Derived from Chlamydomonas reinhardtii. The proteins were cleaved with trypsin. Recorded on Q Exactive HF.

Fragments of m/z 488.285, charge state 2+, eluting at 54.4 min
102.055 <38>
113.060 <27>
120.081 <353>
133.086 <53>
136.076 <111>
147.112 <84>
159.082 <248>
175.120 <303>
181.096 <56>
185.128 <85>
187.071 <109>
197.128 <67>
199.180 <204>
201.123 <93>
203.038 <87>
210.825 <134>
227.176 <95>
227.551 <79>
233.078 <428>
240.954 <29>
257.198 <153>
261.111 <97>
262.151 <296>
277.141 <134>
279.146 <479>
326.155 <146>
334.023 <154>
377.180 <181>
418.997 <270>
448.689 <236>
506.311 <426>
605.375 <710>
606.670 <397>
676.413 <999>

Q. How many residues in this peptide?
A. 9 residues in total.

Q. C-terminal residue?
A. Arginine, R.

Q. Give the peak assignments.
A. y1 (175.120), y4 (506.311), y5 (605.375), y6 (676.413), b2 (187.071), E immonium (102.055), F immonium (120.081)

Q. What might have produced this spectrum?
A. GELAVLFAR (almost certain, 98%)

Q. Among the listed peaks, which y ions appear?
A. y1, y4, y5 and y6.

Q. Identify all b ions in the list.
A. b2.

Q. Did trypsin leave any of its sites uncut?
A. None.

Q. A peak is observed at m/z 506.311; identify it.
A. The peak at m/z 506.311 is y4: the last 4 residues (LFAR), charge 1+.